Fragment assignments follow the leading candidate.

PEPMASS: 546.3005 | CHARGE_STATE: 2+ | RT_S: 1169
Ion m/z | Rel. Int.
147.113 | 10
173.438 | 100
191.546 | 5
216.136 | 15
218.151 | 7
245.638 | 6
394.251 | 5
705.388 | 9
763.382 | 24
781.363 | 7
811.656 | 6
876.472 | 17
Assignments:
y1 +K 147.113
y2 +A 218.151
y7 763.382
y8 +L 876.472
b2 +SK 216.136
Ranked matches: {"SKLSTEDLAK": 0.90}
Modified residues: none
Elemental formula: C46H82N12O18
Precursor neutral mass: 1090.586 Da

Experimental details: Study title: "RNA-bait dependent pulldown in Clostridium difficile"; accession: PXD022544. Organism(s): Clostridioides difficile 630. Recorded for this sample: strain: 630; material: cell lysate; extract: RNA-bait pull-down eluate (streptavidin beads). Proteins were digested with trypsin. Peptides were fragmented with HCD and the spectra were recorded on Orbitrap Fusion.